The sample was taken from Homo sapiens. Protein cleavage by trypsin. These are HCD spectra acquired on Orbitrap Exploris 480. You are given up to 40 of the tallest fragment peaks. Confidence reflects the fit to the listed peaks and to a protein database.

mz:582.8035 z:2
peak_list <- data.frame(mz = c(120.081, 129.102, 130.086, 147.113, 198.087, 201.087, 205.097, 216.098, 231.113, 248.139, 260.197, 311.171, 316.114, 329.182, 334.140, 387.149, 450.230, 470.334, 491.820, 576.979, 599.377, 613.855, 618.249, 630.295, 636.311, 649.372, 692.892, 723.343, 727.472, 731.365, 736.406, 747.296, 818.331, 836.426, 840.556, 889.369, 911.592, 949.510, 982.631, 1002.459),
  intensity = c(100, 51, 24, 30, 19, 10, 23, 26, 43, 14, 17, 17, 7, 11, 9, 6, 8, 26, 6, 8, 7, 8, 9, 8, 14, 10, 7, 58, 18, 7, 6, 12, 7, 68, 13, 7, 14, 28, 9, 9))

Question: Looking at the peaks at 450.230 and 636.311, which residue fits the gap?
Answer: With a residue mass of 186.079, tryptophan (W) matches the gap of 186.081.

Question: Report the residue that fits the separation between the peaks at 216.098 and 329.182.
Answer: A difference of 113.084 is observed; it matches leucine or isoleucine (L/I), residue mass 113.084.

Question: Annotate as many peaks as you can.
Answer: 450.230 -> y4 | 636.311 -> y5 | 723.343 -> y6 | 836.426 -> y7 | 949.510 -> y8 | 216.098 -> b2 | 329.182 -> b3 | 198.087 -> b2-18 | 311.171 -> b3-18

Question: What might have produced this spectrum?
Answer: {"NTIISWTSSR": 0.99}